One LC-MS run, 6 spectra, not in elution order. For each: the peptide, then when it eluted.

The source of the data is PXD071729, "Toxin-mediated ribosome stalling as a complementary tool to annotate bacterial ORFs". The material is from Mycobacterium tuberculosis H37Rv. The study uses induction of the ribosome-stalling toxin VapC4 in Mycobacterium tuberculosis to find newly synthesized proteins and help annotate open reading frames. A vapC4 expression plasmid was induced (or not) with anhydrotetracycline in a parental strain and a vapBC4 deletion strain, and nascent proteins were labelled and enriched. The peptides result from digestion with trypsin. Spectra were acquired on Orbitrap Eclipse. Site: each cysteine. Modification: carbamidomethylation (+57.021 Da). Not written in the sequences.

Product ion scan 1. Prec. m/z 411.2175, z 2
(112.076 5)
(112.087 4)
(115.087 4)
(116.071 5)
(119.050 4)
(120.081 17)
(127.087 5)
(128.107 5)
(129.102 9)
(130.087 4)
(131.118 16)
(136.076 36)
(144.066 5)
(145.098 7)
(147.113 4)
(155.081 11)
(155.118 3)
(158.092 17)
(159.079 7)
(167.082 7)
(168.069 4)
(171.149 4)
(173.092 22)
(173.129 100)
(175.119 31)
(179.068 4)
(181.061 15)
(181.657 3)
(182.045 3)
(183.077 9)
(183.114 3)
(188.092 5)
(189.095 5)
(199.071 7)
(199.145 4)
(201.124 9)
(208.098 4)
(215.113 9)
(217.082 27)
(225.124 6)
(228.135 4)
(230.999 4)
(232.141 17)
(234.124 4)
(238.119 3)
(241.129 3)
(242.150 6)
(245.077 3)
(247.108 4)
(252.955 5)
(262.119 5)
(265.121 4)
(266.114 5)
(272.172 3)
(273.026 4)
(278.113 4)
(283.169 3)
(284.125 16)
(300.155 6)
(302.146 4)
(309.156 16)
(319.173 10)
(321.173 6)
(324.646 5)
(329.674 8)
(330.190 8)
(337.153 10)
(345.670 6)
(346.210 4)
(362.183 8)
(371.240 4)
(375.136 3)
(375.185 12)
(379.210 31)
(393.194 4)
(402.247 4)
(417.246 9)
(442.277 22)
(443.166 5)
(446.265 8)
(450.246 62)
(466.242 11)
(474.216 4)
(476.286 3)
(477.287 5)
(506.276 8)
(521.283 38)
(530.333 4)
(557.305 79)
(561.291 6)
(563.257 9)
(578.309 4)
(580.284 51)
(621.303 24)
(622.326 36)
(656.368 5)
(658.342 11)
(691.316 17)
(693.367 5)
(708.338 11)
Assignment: LQNFSGR (99%)
Marked peaks: 580.284 y5 | 175.119 y1 | 120.081 Imm-F | 158.092 y1-17 | 232.141 y2 | 691.316 y6-17 | 466.242 y4 | 708.338 y6 | 319.173 y3 | 563.257 y5-17 | 215.113 y2-17 | 345.670 y6-18^2+ | 225.124 b2-17 | 242.150 b2 | 302.146 y3-17 | 112.087 Imm-R-17
Recorded at 100.1 min

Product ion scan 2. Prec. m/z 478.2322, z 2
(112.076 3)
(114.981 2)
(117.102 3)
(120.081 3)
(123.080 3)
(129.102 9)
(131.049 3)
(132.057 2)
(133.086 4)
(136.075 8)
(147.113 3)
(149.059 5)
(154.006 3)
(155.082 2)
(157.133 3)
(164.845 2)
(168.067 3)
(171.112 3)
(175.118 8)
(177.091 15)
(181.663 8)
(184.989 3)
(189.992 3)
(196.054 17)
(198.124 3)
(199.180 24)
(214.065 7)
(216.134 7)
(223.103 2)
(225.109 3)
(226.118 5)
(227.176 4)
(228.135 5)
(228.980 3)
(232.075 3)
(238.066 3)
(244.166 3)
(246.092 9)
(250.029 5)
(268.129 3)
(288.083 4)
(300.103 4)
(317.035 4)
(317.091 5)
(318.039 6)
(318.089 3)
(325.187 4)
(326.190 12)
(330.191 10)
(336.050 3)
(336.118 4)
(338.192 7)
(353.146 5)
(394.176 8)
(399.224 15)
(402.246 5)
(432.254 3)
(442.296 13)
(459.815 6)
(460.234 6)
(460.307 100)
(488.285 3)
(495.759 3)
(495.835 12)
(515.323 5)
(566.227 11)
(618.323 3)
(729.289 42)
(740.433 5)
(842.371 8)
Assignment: IIYGDCSK (99%)
Marked peaks: 729.289 y6 | 199.180 a2 | 566.227 y5 | 129.102 y1-18 | 136.075 Imm-Y | 394.176 y3 | 842.371 y7 | 216.134 y2-18 | 227.176 b2 | 336.118 int YGD | 147.113 y1
Recorded at 97.5 min

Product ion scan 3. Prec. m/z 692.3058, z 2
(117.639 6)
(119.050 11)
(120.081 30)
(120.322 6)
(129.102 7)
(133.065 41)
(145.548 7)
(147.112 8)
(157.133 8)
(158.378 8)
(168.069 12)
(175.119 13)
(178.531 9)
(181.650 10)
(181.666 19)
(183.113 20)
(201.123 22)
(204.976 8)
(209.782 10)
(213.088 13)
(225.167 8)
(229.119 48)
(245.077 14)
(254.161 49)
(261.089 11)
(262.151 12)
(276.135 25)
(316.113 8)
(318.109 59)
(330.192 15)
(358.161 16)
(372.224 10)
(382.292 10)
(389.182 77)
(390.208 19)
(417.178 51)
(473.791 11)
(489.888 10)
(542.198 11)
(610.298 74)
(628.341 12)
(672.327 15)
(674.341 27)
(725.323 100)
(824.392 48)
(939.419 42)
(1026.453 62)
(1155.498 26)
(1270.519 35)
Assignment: LDESDVDGYQSR (99%)
Marked peaks: 725.323 y6 | 610.298 y5 | 1026.453 y9 | 229.119 b2 | 824.392 y7 | 939.419 y8 | 1270.519 y11 | 1155.498 y10 | 201.123 a2 | 390.208 y3 | 358.161 b3 | 245.077 int DE | 175.119 y1 | 262.151 y2
Recorded at 81.9 min

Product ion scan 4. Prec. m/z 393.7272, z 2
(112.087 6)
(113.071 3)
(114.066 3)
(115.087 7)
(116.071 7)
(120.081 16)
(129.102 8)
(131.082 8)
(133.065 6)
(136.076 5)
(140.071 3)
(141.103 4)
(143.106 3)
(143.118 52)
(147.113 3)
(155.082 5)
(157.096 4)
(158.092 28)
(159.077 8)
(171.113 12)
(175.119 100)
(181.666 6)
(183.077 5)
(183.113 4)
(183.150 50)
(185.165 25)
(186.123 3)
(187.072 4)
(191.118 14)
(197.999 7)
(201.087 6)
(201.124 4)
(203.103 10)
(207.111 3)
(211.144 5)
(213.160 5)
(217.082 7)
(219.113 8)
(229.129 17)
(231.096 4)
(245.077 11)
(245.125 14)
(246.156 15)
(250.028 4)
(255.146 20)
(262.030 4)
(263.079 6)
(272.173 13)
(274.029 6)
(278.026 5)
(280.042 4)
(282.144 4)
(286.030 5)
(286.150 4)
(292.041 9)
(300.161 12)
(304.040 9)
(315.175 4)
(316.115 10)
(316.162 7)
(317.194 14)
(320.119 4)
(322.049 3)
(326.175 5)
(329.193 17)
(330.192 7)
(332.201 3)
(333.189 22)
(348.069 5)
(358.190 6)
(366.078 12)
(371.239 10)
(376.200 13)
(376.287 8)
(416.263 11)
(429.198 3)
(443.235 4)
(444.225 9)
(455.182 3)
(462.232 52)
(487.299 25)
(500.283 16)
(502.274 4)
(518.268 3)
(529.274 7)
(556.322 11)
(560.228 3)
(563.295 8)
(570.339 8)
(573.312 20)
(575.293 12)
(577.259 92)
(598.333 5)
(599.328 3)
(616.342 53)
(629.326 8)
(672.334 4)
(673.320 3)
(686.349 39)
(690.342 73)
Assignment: AVEAVAAR (99%)
Marked peaks: 175.119 y1 | 616.342 y6 | 143.118 a2 | 158.092 y1-17 | 487.299 y5 | 229.129 y2-17 | 246.156 y2 | 317.194 y3 | 171.113 b2 | 416.263 y4 | 112.087 Imm-R-17 | 598.333 y6-18 | 282.144 b3-18
Looks chimeric with: VGEEVPR (2+, m/z 393.21): 157.096 b2 | 272.173 y2 | 371.239 y3 | 500.283 y4 | 629.326 y5 | 686.349 y6
Recorded at 81.8 min

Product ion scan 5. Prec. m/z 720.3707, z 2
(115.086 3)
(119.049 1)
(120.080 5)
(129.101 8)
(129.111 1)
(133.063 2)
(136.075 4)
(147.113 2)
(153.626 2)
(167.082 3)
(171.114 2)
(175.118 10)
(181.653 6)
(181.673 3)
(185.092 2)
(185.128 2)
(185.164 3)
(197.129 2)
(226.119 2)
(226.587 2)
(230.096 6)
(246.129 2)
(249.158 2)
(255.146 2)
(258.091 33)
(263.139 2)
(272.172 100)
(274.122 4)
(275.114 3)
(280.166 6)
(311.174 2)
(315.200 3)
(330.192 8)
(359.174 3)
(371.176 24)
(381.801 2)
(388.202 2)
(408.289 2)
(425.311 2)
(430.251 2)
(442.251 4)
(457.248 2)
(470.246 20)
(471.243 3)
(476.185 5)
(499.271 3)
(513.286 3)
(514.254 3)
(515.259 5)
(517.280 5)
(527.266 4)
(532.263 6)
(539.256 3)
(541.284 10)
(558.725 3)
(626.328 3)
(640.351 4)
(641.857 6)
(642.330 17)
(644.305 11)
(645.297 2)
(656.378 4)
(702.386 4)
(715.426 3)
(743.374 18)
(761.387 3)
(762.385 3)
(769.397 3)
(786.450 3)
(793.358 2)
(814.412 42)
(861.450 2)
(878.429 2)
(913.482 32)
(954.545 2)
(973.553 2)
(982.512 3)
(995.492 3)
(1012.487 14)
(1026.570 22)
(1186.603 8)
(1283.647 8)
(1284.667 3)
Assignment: GVPCLVAVEQDPR (99%)
Marked peaks: 272.172 y2 | 814.412 y7 | 258.091 int PC | 913.482 y8 | 371.176 int PCL | 1026.570 y9 | 470.246 int VPCL | 743.374 y6 | 642.330 y11^2+ | 644.305 y5 | 541.284 int PCLVA | 175.118 y1 | 1186.603 y10 | 129.101 a2 | 1283.647 y11 | 230.096 int PC-28 | 515.259 y4 | 274.122 int CL | 640.351 int PCLVAV | 527.266 b5 | 499.271 a5 | 626.328 b6 | 255.146 y2-17 | 246.129 int CL-28 | 457.248 y8^2+ | 171.114 int VA | 197.129 int VP
Recorded at 122.1 min

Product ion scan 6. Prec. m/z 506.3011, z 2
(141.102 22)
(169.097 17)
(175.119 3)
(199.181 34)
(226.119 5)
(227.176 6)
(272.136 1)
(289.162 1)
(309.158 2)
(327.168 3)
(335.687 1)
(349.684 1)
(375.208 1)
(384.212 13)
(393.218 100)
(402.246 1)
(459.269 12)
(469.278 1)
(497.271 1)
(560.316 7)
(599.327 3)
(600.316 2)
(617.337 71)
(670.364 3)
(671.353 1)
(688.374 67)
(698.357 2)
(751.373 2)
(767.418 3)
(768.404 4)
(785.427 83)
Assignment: LIPAGTGINR (99%)
Marked peaks: 393.218 y8^2+ | 785.427 y8 | 617.337 y6 | 688.374 y7 | 199.181 a2 | 141.102 int PA-28 | 169.097 int PA | 384.212 y8-18^2+ | 459.269 y4 | 560.316 y5 | 227.176 b2 | 226.119 int PAG | 768.404 y8-17 | 175.119 y1 | 670.364 y7-18 | 767.418 y8-18 | 327.168 int PAGT | 599.327 y6-18 | 600.316 y6-17 | 289.162 y2 | 335.687 y7-18^2+ | 671.353 y7-17 | 497.271 int PAGTGI | 272.136 y2-17 | 402.246 y3
Recorded at 112.4 min